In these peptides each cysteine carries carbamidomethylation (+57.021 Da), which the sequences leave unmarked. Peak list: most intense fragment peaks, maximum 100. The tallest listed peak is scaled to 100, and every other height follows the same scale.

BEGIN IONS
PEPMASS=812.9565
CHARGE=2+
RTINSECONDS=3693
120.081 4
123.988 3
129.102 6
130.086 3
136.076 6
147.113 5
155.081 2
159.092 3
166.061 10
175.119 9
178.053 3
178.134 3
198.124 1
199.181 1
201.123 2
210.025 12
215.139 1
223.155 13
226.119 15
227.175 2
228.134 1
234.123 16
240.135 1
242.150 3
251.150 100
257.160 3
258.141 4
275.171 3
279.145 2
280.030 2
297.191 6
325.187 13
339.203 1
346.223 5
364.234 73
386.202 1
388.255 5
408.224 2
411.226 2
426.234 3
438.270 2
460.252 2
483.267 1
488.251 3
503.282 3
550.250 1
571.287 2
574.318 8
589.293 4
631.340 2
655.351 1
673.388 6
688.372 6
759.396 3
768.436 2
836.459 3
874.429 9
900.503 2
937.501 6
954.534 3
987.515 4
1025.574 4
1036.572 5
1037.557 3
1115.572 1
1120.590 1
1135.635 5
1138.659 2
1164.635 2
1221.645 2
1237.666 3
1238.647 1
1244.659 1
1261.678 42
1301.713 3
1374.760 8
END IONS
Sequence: LHLPQVTYVADIQK
Assignment confidence: 99%
Alternative assignments: none
Modified residues: none
Molecular formula: C75H121N19O21
Calculated monoisotopic mass: 1623.8984 Da
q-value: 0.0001
Observed mass: 1623.898 Da
Peaks accounted for:
b2 251.150
b3 364.234
y11 1261.678
internal PQ 226.119
internal PQV 325.187
a2 223.155
y5 574.318
y12 1374.760
y8 937.501
immonium Y 136.076
y6 673.388
y1-H2O 129.102
b3-H2O 346.223
y1 147.113
y9 1036.572
y3 388.255
y2-NH3 258.141
y7 836.459
b11 1237.666
y2 275.171
y2-H2O 257.160
y4 503.282
internal PQVT 426.234
y1-NH3 130.086
internal IQ 242.150
y8-H2O++ 460.252
y11++ 631.340
internal VT 201.123
internal LPQV 438.270
y10 1164.635
internal PQ-CO 198.124
internal LPQ 339.203
y11-NH3 1244.659
internal QV 228.134

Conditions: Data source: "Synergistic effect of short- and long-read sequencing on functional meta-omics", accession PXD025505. Sample conditions: organism: human gut metagenome; material: feces; clinical group: healthy; extract: protein fraction from sequential DNA/RNA/protein extraction, in-gel tryptic digest. Cleaved with trypsin. The data come from Q Exactive HF.